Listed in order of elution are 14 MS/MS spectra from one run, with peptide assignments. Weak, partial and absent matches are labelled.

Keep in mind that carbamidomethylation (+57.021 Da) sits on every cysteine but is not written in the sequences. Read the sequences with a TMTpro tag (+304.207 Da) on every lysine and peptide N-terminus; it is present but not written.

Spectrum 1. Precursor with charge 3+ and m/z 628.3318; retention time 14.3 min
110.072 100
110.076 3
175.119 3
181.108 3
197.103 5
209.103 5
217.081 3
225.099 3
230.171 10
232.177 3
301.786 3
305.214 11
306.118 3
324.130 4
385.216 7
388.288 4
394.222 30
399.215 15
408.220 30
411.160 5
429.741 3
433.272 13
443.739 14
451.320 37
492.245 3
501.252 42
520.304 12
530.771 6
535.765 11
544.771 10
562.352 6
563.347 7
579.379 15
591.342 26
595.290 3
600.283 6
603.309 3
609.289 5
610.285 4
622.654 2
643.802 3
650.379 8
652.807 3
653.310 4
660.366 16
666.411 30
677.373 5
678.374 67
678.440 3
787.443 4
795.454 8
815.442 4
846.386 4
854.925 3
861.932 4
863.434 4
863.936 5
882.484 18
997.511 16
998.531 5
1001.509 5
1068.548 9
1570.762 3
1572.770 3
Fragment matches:
  110.07 Imm-H
  678.37 b4
  501.25 b7++
  451.32 y1
  408.22 b5++
  666.41 y3
  591.34 b3
  882.48 y5
  997.51 y6
  660.37 b4-H2O
  399.22 b5-H2O++
  579.38 y2
  443.74 b6++
  433.27 b1
  520.30 b2
  305.21 tag ion
  535.77 b8-H2O++
  544.77 b8++
  1068.55 y7
  795.45 y4
  650.38 a4
  563.35 a3
  562.35 y2-NH3
  600.28 b9-H2O++
  197.10 int. SH-CO
  411.16 int. SHAD
  209.10 int. HA
  609.29 b9++
  324.13 int. HAD
  653.31 b10++ iso1
  643.80 b10-H2O++
  217.08 int. SE
  225.10 int. SH
  603.31 y8++
  652.81 b10++
  181.11 int. HA-CO
  492.25 b7-H2O++
  622.65 p-NH3+++
Ranked matches: {"QSASHADSESQK": 0.99}
Cleavages seen: 11 of 11
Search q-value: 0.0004
Order taken from the database: none

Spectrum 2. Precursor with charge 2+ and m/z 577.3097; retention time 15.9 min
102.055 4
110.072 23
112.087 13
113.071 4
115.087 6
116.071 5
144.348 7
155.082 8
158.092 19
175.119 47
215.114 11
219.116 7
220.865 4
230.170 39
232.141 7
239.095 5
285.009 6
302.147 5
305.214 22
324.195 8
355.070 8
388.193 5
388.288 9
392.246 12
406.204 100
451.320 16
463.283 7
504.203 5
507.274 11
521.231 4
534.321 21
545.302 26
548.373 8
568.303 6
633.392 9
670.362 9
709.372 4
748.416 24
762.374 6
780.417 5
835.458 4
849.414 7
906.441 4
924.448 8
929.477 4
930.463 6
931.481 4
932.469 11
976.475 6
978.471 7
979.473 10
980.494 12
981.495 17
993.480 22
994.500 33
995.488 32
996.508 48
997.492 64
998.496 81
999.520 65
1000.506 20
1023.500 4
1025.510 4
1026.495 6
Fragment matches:
  406.20 y4
  175.12 y1
  748.42 b5
  305.21 tag ion
  534.32 b3
  158.09 y1-NH3
  112.09 Imm-R-NH3
  392.25 b1
  215.11 y2-NH3
  633.39 b4
  232.14 y2
  463.28 b2
  762.37 y8
  568.30 p-H2O++
  302.15 y3-NH3
  504.20 y5-NH3
  388.19 y4-H2O
  521.23 y5
Ranked matches: {"SAAVDSSGR": 0.99}
Cleavages seen: 7 of 8
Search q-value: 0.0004
Order taken from the database: none

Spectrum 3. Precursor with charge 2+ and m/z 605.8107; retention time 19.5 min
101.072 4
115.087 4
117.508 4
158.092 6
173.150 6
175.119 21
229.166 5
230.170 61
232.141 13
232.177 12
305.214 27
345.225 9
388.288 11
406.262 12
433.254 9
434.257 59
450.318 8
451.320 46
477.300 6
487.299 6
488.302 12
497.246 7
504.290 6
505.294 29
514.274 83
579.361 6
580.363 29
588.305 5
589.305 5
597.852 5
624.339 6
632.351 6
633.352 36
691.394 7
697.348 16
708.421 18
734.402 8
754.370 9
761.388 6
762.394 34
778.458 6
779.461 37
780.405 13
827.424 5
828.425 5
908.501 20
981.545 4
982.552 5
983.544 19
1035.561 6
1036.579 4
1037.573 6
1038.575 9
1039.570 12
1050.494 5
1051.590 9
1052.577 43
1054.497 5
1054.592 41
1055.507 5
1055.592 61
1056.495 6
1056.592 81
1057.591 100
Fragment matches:
  514.27 y5
  305.21 tag ion
  175.12 y1
  697.35 b4
  232.14 y2
  754.37 b5
  497.25 y5-NH3
  158.09 y1-NH3
  101.07 Imm-Q
Ranked matches: {"GGYDGPQGR": 0.90}
Cleavages seen: 4 of 8
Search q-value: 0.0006
Order taken from the database: G1-D4, P6-Q7

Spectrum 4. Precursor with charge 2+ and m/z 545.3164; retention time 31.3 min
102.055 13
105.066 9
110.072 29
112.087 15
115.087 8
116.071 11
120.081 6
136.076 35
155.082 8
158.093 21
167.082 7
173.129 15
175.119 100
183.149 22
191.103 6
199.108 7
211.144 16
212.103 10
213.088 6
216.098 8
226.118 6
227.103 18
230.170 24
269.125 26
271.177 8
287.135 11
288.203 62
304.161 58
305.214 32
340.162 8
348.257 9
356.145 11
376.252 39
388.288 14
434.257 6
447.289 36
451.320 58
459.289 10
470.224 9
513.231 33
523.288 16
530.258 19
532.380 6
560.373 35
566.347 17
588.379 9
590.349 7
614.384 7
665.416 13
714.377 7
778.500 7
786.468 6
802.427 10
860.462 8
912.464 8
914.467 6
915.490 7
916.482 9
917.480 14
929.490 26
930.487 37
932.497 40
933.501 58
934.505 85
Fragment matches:
  175.12 y1
  304.16 y2
  376.25 b1
  447.29 b2
  560.37 b3
  513.23 y4-NH3
  305.21 tag ion
  158.09 y1-NH3
  530.26 y4
  112.09 Imm-R-NH3
  102.06 Imm-E
  356.15 int. PEE
  287.14 y2-NH3
  348.26 a1
  714.38 y6
  786.47 b5
  532.38 a3
Ranked matches: {"AALPEER": 0.95}
Cleavages seen: 5 of 6
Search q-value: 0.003
Order taken from the database: P4-E5

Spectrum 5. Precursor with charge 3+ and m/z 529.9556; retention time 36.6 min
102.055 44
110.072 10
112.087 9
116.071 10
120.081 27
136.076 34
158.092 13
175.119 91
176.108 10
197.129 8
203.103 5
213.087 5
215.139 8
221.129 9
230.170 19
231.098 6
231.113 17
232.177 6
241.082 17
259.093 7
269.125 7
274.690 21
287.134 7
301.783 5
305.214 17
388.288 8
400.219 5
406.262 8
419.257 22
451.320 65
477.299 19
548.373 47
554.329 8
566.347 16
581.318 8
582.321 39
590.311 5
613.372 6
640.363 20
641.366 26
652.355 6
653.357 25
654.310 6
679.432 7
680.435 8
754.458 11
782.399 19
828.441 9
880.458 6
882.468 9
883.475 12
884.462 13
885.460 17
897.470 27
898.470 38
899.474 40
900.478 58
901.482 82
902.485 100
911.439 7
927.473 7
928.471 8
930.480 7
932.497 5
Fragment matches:
  451.32 y1
  548.37 y2
  102.06 Imm-E
  582.32 b2
  136.08 Imm-Y
  653.36 b3
  419.26 b1
  274.69 y2++
  782.40 b4
  305.21 tag ion
  554.33 a2
  911.44 b5
Ranked matches: {"NYAEEEPK": 0.99}
Cleavages seen: 7 of 7
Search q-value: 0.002
Order taken from the database: none

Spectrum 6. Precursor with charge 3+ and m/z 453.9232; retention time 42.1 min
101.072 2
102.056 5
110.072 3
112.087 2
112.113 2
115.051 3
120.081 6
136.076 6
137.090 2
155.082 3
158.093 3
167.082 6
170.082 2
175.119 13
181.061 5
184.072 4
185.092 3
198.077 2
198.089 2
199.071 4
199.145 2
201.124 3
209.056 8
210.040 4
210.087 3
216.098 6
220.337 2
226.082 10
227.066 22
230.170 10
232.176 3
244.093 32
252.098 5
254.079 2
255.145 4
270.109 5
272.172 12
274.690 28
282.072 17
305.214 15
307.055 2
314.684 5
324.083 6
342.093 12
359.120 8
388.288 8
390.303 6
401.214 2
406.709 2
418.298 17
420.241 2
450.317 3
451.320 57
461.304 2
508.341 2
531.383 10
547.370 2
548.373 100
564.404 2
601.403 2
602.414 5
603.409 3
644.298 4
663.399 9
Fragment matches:
  418.30 b1
  305.21 tag ion
  175.12 y1
  272.17 y2
  531.38 b2
  390.30 a1
  102.06 Imm-E
  602.41 b3
  255.15 y2-NH3
  644.30 y6
  158.09 y1-NH3
  112.09 Imm-R-NH3
  401.21 y3
Ranked matches: {"ILANGGEEPR": 0.90}
Cleavages seen: 7 of 9
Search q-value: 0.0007
Order taken from the database: G5-E7

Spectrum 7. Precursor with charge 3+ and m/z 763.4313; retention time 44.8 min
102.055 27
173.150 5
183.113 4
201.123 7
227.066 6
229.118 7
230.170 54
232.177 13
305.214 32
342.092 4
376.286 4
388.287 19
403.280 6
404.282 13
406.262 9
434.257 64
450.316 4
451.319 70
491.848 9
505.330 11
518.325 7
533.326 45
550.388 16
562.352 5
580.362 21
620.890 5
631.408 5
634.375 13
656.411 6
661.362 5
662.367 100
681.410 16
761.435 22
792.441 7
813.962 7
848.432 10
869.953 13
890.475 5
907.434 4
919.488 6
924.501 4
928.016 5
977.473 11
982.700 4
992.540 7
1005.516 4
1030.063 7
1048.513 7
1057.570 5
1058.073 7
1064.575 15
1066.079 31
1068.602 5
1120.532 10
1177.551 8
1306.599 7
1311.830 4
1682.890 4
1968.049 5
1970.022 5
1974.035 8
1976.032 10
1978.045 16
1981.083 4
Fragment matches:
  662.37 b3
  451.32 y1
  434.26 b1
  533.33 b2
  305.21 tag ion
  102.06 Imm-E
  550.39 y2
  634.38 a3
  869.95 b10++
  505.33 a2
  977.47 b6
  848.43 b5
  406.26 a1
  491.85 y3++
  1177.55 b8
  1306.60 b9
  813.96 y9++
  1048.51 b7
  201.12 int. VE-CO
  229.12 int. VE
  919.49 b11++
  656.41 y6++
  562.35 int. EK
  928.02 y11++
  620.89 y5++
Ranked matches: {"EVEGEEAEEKVK": 0.99}
Cleavages seen: 10 of 11
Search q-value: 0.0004
Order taken from the database: G4-E5

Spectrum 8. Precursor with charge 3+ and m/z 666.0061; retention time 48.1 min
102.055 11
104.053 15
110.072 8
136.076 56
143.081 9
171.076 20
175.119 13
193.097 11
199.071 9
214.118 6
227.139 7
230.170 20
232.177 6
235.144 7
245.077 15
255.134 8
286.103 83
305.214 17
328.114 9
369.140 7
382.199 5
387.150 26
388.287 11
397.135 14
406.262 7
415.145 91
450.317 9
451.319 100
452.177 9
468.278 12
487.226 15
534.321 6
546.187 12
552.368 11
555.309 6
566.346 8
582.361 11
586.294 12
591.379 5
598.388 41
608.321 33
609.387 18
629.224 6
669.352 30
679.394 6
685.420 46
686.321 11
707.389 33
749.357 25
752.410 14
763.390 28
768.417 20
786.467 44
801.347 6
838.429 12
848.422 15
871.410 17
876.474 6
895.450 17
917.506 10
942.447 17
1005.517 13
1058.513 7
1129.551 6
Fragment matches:
  136.08 Imm-Y
  669.35 b4
  768.42 b5
  305.21 tag ion
  175.12 y1
  102.06 Imm-E
  686.32 y6
  110.07 Imm-H
  801.35 y7
Ranked matches: {"GSYGVVASAVDSHTGER": 0.90}
Cleavages seen: 5 of 16
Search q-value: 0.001
Order taken from the database: G1-G4, V6-V10, S12-E16

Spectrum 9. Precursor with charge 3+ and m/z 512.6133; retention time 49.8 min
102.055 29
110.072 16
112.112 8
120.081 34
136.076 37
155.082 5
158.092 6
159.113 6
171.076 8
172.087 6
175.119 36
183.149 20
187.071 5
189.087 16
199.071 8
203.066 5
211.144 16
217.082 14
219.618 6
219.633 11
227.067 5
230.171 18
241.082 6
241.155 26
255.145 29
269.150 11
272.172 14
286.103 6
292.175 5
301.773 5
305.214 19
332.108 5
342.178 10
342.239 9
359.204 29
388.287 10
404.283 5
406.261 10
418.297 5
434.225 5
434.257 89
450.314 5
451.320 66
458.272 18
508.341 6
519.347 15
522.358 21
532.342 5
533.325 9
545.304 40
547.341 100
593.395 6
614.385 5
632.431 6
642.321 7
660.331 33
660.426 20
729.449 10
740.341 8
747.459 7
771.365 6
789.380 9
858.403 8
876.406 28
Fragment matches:
  547.34 b2
  434.26 b1
  545.30 y5
  175.12 y1
  660.33 y6
  255.15 y2-NH3
  359.20 y3
  102.06 Imm-E
  876.41 y8
  660.43 b3
  305.21 tag ion
  458.27 y4
  189.09 int. SE-CO
  519.35 a2
  272.17 y2
  217.08 int. SE
  406.26 a1
  729.45 b4-H2O
  342.18 y3-NH3
  789.38 y7
  199.07 int. SE-H2O
  858.40 y8-H2O
  747.46 b4
  642.32 y6-H2O
  158.09 y1-NH3
  771.37 y7-H2O
  632.43 a3
  332.11 int. SED
  203.07 int. DS
Ranked matches: {"ELISEDSVSPR": 0.99}
Cleavages seen: 10 of 10
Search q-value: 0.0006
Order taken from the database: none

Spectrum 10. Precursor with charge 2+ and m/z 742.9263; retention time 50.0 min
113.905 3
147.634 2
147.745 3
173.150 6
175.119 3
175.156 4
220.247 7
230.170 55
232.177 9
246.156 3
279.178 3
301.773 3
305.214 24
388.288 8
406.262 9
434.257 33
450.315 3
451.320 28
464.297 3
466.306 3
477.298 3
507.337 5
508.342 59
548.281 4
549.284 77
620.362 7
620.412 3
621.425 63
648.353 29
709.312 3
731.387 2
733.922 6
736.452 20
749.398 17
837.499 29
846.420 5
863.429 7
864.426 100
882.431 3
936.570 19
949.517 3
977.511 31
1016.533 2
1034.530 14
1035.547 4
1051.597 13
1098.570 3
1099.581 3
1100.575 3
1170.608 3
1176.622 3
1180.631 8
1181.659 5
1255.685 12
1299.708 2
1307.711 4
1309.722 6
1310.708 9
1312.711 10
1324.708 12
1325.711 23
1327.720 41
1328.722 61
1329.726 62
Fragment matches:
  864.43 b5
  549.28 b2
  621.43 y3
  508.34 y2
  434.26 b1
  977.51 b6
  837.50 y5
  648.35 b3
  451.32 y1
  305.21 tag ion
  736.45 y4
  936.57 y6
  749.40 b4
  1034.53 b7
  1051.60 y7
  406.26 a1
  620.36 a3
  733.92 p-H2O++
  846.42 b5-H2O
  949.52 a6
  731.39 b4-H2O
Ranked matches: {"EDVTDLGK": 0.99}
Cleavages seen: 7 of 7
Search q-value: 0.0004
Order taken from the database: none

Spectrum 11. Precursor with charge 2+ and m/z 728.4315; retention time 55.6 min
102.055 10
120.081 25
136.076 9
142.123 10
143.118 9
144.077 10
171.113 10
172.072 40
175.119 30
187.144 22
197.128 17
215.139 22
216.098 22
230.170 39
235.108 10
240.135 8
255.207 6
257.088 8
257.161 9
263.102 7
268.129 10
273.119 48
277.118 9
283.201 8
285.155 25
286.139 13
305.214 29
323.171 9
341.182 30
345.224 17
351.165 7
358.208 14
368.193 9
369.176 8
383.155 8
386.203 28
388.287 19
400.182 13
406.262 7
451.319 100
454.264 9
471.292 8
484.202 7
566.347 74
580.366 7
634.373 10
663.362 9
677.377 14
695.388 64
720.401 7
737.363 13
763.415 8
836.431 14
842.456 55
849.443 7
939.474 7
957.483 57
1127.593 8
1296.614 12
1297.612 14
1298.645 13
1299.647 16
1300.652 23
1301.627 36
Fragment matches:
  451.32 y1
  305.21 tag ion
  102.06 Imm-E
  634.37 b3
  763.42 b4
  580.37 y2
  406.26 b1
Ranked matches: {"TLDELEK": 0.75, "TIDELEK": 0.15}
These differ only by I and L, which have the same mass.
Likely co-fragmented peptide: SSEEVFEAVR/2 at m/z 728.88, with y1 175.12, y3 345.22, y6 720.40, b4 737.36, b5 836.43, y7 849.44

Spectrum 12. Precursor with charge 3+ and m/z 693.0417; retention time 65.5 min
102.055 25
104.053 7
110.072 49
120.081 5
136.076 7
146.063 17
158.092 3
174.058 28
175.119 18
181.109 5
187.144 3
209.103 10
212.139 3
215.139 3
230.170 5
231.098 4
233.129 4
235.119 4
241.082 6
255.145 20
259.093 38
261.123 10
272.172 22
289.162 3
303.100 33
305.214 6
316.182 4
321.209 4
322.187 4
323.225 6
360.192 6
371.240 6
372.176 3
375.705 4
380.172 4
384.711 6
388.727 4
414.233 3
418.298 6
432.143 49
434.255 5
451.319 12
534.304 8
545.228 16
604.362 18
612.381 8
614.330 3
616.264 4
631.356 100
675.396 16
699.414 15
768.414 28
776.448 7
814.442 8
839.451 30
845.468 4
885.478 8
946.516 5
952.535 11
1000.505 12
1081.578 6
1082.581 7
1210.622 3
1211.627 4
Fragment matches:
  102.06 Imm-E
  175.12 y1
  604.36 b3
  675.40 b4
  699.41 y6
  1000.51 y9
  612.38 y5
  814.44 y7
  885.48 y8
  776.45 b5
  305.21 tag ion
  418.30 b1
  946.52 b7-H2O
  845.47 b6-H2O
  158.09 y1-NH3
Ranked matches: {"LGEATSTLDADSPVIQR": 0.99}
Cleavages seen: 10 of 16
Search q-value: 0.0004
Order taken from the database: G2-E3, S6-L8, P13-Q16

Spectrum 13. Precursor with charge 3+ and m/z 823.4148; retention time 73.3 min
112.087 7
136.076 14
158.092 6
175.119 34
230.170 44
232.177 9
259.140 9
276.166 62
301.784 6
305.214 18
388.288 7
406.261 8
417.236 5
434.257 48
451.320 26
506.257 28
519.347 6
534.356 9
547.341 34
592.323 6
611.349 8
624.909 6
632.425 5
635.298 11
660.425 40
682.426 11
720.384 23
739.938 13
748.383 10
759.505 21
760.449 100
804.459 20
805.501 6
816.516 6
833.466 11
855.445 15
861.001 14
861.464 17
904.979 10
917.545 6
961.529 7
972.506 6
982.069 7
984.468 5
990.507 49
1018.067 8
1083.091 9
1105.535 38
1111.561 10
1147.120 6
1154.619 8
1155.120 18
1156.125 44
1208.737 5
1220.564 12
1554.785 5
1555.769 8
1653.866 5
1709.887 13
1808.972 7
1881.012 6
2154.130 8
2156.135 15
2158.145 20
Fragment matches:
  451.32 y1
  720.38 b4
  305.21 tag ion
  136.08 Imm-Y
  833.47 b5
  1111.56 b7
  611.35 y2
  592.32 b3
  984.47 y5
Ranked matches: {"ATDQLYDLM[Oxidation]IEEDCK": 0.90}
Cleavages seen: 7 of 14
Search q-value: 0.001
Order taken from the database: A1-D3, Y6-D7, L8-I10, E11-D13
Likely co-fragmented peptide: ELLVGKDDELLETETR/3 at m/z 823.46, with y1 175.12, y2 276.17, y4 506.26, b2 547.34, y5 635.30, b3 660.43, y6 748.38, b5 816.52, y7 861.46, y8 990.51, y9 1105.54, y10 1220.56, y12 1709.89

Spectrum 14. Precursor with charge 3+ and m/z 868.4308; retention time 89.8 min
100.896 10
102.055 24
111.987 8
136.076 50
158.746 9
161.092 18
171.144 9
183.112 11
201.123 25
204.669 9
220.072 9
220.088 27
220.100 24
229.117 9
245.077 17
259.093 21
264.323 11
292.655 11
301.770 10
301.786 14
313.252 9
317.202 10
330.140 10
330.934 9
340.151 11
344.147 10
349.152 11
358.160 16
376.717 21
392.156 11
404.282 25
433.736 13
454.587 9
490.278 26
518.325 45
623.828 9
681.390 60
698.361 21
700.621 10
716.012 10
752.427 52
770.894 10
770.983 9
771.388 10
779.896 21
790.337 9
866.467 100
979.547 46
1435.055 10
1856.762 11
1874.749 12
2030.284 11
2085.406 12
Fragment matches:
  866.47 b5
  681.39 b3
  752.43 b4
  136.08 Imm-Y
  979.55 b6
  518.33 b2
  201.12 int. IS
  404.28 b1
  102.06 Imm-E
  259.09 int. EE
  161.09 y2
  245.08 int. DE
  358.16 int. LDE
  183.11 int. IS-H2O
  392.16 int. NNY
  340.15 int. LDE-H2O
  349.15 int. NYA
  330.14 int. TNN
  344.15 int. DEV
  229.12 int. LD
Ranked matches: {"VNYANISTNNYALDEVEEVAA": 0.90}
Cleavages seen: 7 of 20
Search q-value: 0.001
Order taken from the database: S7-V19

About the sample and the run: The sample was prepared from Arabidopsis thaliana. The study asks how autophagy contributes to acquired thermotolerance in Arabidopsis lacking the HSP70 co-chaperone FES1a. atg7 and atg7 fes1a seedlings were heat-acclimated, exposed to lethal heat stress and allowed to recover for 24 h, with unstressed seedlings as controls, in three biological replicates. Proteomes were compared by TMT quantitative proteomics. Recorded for this sample: material: seedlings; medium: MS solid medium. The protein sample was treated with trypsin for digestion. Measured on Q Exactive HF (HCD).